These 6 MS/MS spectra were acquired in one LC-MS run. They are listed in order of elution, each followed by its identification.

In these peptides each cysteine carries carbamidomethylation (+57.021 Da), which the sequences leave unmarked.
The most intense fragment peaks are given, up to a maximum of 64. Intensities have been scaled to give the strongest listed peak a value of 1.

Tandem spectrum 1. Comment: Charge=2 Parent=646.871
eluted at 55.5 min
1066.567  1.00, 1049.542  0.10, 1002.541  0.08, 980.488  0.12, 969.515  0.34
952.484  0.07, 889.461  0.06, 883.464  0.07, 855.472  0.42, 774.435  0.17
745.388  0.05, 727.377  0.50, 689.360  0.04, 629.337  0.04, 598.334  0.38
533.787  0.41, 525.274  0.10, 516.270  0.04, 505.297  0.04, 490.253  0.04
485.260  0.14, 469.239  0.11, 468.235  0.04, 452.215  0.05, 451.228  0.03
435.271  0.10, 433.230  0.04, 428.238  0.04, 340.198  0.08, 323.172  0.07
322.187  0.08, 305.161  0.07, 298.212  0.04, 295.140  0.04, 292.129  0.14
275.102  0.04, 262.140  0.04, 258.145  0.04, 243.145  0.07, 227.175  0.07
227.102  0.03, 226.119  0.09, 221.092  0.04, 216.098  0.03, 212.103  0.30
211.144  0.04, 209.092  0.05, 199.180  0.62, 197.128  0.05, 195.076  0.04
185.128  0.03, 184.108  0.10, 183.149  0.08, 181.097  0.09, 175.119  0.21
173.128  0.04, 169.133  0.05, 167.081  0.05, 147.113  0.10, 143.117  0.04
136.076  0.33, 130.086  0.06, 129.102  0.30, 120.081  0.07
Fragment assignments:
| m/z | ion |
|---|---|
| 1066.567 | y8+ |
| 199.180 | a2+ |
| 727.377 | y5+ |
| 855.472 | y6+ |
| 533.787 | y8++ |
| 598.334 | y4+ |
| 969.515 | y7+ |
| 136.076 | imm. Y |
| 212.103 | int(PN) |
| 175.119 | y1+ |
| 485.260 | y7++ |
| 469.239 | int(PNKE) |
| 1049.542 | y8-NH3+ |
| 525.274 | y8-NH3++ |
| 184.108 | int(PN-CO) |
| 435.271 | y3+ |
| 322.187 | y2+ |
| 340.198 | int(PNK) |
| 183.149 | int(IP-CO) |
| 243.145 | int(NK) |
| 305.161 | y2-NH3+ |
| 952.484 | y7-NH3+ |
| 120.081 | imm. F |
| 227.175 | b2+ |
| 745.388 | int(PNKEYI) |
| 428.238 | y6++ |
| 211.144 | int(IP) |
| 258.145 | int(KE) |
Plausible peptides:
  LIPNKEYIFR: firm
Calculated mass: 1291.7289 Da; Bond coverage: 8 of 9

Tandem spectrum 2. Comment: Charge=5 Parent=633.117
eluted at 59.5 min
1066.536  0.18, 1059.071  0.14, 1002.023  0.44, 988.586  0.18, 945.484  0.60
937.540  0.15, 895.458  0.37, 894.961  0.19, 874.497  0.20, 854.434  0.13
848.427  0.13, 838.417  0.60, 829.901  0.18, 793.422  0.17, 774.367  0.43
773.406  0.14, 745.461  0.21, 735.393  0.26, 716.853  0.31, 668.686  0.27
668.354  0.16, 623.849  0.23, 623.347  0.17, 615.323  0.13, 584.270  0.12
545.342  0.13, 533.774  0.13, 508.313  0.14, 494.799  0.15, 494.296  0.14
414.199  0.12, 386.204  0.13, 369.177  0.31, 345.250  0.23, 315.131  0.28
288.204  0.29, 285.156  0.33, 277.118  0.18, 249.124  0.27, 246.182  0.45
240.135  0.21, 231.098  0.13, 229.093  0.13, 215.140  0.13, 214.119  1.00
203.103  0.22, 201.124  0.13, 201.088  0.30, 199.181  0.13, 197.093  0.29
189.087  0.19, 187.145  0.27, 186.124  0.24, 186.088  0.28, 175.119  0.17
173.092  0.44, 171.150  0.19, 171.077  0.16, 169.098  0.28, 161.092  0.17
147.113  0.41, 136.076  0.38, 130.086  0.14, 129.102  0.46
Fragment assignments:
| m/z | ion |
|---|---|
| 214.119 | b2+ |
| 838.417 | y14++ |
| 945.484 | y16++ |
| 129.102 | y1-H2O+ |
| 246.182 | y2+ |
| 173.092 | int(AE-CO) |
| 1002.023 | y17++ |
| 774.367 | y13++ |
| 147.113 | y1+ |
| 136.076 | imm. Y |
| 895.458 | y15++ isotope |
| 285.156 | b3+ |
| 716.853 | y12++ |
| 201.088 | int(AE) |
| 197.093 | b2-NH3+ |
| 186.088 | int(NA) |
| 315.131 | int(NAE) |
| 187.145 | int(LT-CO) |
| 668.686 | y17+++ isotope |
| 186.124 | a2+ |
| 345.250 | y3+ |
| 203.103 | int(TE-CO) |
| 894.961 | y15++ |
| 189.087 | int(ST) |
| 829.901 | y14-NH3++ |
| 161.092 | int(ST-CO) |
| 171.077 | int(ST-H2O) |
| 668.354 | y17+++ |
| 130.086 | y1-NH3+ |
| 508.313 | y4+ |
| 386.204 | a4+ |
| 229.093 | int(NN) |
| 201.124 | int(SL) |
| 215.140 | int(LT) |
| 231.098 | int(TE) |
| 584.270 | b6-H2O+ |
| 414.199 | b4+ |
Plausible peptides:
  VNAESTENNSLLTIKDACREDVGHYVVK: good
Calculated mass: 3160.5459 Da; Bond coverage: 13 of 27

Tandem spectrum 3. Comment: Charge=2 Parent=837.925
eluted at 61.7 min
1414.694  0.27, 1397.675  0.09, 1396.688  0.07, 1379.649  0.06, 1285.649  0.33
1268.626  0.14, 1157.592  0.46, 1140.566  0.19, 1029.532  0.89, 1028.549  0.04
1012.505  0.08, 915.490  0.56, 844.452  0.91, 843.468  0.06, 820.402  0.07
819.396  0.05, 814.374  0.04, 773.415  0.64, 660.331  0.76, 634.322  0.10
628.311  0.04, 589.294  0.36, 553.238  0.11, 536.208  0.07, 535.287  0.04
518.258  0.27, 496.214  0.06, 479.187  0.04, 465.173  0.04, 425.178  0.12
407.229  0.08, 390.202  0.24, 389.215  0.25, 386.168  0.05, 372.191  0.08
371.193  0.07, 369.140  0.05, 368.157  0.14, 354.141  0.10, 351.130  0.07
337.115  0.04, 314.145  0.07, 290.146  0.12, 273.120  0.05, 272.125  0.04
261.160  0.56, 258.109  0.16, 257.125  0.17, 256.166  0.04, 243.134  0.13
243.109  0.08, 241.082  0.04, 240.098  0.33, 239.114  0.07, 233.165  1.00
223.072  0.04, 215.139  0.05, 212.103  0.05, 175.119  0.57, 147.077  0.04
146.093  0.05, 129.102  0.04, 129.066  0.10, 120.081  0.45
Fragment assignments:
| m/z | ion |
|---|---|
| 233.165 | a2+ |
| 844.452 | y8+ |
| 1029.532 | y10+ |
| 660.331 | y6+ |
| 773.415 | y7+ |
| 175.119 | y1+ |
| 261.160 | b2+ |
| 915.490 | y9+ |
| 1157.592 | b11+ |
| 120.081 | imm. F |
| 589.294 | y5+ |
| 240.098 | int(EQ-H2O) |
| 1285.649 | y12+ |
| 1414.694 | y13+ |
| 518.258 | b4+ |
| 389.215 | y3+ |
| 390.202 | b3+ |
| 1140.566 | b11-NH3+ |
| 257.125 | int(QQ) |
| 258.109 | int(EQ) |
| 1268.626 | b12-H2O+ |
| 368.157 | int(EQQ-H2O) |
| 243.134 | int(LE) |
| 290.146 | y2+ |
| 634.322 | y12-H2O++ |
| 1397.675 | y13-NH3+ |
| 1012.505 | y10-NH3+ |
| 372.191 | b3-H2O+ |
| 243.109 | int(QN) |
| 371.193 | int(LEQ) |
| 314.145 | int(QNA) |
| 1396.688 | y13-H2O+ |
| 273.120 | y2-NH3+ |
| 386.168 | int(EQQ) |
| 215.139 | int(LE-CO) |
| 628.311 | b5-H2O+ |
| 272.125 | int(AAE) |
| 256.166 | int(AAL) |
| 814.374 | b7-NH3+ |
Plausible peptides:
  FLEQQNAALAAEVN[Deamidated]R: firm
Calculated mass: 1673.8373 Da; Bond coverage: 13 of 14

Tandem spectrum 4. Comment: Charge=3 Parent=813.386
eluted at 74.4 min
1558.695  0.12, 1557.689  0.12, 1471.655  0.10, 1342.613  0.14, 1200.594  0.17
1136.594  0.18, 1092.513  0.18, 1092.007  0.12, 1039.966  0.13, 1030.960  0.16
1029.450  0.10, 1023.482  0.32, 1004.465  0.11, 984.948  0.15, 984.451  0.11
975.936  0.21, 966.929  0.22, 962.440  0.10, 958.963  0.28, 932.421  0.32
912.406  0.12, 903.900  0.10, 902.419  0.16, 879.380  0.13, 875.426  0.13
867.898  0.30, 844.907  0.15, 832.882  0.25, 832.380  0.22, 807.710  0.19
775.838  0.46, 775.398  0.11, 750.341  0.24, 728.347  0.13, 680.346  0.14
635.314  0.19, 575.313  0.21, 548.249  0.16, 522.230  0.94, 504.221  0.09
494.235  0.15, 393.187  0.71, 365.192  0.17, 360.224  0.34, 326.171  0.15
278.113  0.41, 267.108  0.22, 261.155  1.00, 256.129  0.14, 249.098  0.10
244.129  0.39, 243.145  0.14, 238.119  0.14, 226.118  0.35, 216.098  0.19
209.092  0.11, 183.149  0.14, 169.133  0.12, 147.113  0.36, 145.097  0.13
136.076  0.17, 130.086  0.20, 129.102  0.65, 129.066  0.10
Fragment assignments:
| m/z | ion |
|---|---|
| 261.155 | y2+ |
| 129.102 | y1-H2O+ |
| 775.838 | b13++ |
| 244.129 | y2-NH3+ |
| 147.113 | y1+ |
| 360.224 | y3+ |
| 932.421 | b16++ |
| 867.898 | b15++ |
| 832.882 | b14++ isotope |
| 750.341 | b6+ |
| 966.929 | b17-H2O++ |
| 832.380 | b14++ |
| 975.936 | b17++ |
| 575.313 | y5+ |
| 130.086 | y1-NH3+ |
| 807.710 | precursor-NH3+++ |
| 1030.960 | b18-H2O++ |
| 844.907 | y15++ |
| 680.346 | y12++ |
| 243.145 | y2-H2O+ |
| 1039.966 | b18++ |
| 879.380 | b7+ |
| 775.398 | y7+ |
Plausible peptides:
  [Acetyl]-AQHELEEAEERADIAESQVNK: firm
Calculated mass: 2437.1357 Da; Bond coverage: 11 of 20

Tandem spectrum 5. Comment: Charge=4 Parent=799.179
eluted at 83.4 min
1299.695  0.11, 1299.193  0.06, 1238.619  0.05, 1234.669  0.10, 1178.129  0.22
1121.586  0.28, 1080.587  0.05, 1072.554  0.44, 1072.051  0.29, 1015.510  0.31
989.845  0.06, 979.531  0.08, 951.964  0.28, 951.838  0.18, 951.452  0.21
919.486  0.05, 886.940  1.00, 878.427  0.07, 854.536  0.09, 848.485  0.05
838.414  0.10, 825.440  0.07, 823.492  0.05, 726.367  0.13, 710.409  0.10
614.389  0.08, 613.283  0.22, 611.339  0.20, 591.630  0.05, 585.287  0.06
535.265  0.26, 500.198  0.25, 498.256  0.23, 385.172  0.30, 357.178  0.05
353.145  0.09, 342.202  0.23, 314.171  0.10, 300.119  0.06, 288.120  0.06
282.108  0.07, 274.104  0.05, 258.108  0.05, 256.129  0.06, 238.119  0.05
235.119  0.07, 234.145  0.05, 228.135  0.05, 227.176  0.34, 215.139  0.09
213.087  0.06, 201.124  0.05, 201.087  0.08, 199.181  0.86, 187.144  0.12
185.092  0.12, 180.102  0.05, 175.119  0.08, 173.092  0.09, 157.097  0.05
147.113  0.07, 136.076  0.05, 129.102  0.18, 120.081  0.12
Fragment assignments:
| m/z | ion |
|---|---|
| 886.940 | y15++ |
| 199.181 | a2+ |
| 1072.554 | y18++ isotope |
| 227.176 | b2+ |
| 1015.510 | y17++ |
| 385.172 | int(PSAE) |
| 1072.051 | y18++ |
| 1121.586 | y19++ |
| 535.265 | y4+ |
| 498.256 | int(PSAEI) |
| 342.202 | b3+ |
| 1178.129 | y20++ |
| 611.339 | int(PSAEII) |
| 726.367 | b7+ |
| 185.092 | int(PS) |
| 187.144 | int(TI-CO) |
| 1299.695 | y22++ isotope |
| 838.414 | y14++ |
| 314.171 | int(AEI) |
| 1234.669 | y21++ |
| 215.139 | int(TI) |
| 173.092 | int(AE-CO) |
| 175.119 | y1+ |
| 201.087 | int(AE) |
| 282.108 | int(DPS-H2O) |
| 878.427 | y15-NH3++ |
| 300.119 | int(DPS) |
| 288.120 | int(SAE) |
| 213.087 | int(DP) |
| 989.845 | y26+++ |
| 256.129 | int(PSA) |
| 1299.193 | y22++ |
| 136.076 | imm. Y |
| 591.630 | y15+++ |
| 238.119 | int(PSA-H2O) |
| 157.097 | int(PS-CO) |
Plausible peptides:
  LLDPSAEIIVLKEPPTIRPNSPYDLCSR: good
Calculated mass: 3192.6853 Da; Bond coverage: 12 of 27

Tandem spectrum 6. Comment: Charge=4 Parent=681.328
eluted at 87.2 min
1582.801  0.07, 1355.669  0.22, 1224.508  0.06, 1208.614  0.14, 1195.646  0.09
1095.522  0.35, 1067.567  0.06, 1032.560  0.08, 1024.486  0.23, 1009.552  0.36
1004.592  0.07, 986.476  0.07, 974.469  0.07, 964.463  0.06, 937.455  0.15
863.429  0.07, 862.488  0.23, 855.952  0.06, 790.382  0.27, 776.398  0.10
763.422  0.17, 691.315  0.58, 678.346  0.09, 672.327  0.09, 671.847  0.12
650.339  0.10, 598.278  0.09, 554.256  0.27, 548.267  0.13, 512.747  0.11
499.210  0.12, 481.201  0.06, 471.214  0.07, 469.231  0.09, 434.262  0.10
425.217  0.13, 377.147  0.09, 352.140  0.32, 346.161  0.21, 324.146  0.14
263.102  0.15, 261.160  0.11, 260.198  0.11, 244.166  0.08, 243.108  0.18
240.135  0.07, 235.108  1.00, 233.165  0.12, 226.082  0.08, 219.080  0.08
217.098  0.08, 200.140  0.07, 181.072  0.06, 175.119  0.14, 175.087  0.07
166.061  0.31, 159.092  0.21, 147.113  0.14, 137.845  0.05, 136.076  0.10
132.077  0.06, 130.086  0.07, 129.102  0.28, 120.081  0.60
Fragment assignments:
| m/z | ion |
|---|---|
| 235.108 | a2+ |
| 120.081 | imm. F |
| 691.315 | y5+ |
| 1095.522 | y9+ |
| 790.382 | y6+ |
| 554.256 | y4+ |
| 1024.486 | y8+ |
| 1355.669 | y11+ |
| 346.161 | y5++ |
| 243.108 | int(NQ) |
| 263.102 | b2+ |
| 937.455 | y7+ |
| 1208.614 | y10+ |
| 175.119 | y1+ |
| 548.267 | y9++ |
| 425.217 | y3+ |
| 233.165 | int(IF-CO) |
| 261.160 | int(IF) |
| 512.747 | y8++ |
| 136.076 | imm. Y |
| 469.231 | y7++ |
| 377.147 | b3+ |
| 678.346 | y11++ |
| 1582.801 | y13+ |
| 855.952 | y14++ |
Plausible peptides:
  DFNQFSSGEKNIFLASFVHEYSR: firm
Calculated mass: 2721.2823 Da; Bond coverage: 14 of 22

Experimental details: The sample is from Homo sapiens. Recorded for this sample: clinical group: histologically normal; time: fetal; material: heart; extract: basic reversed-phase peptide fractionation; method: basic reversed-phase fractionation, LTQ Orbitrap Elite; fraction: 15. Proteolysis was carried out with trypsin. Fragmentation = HCD.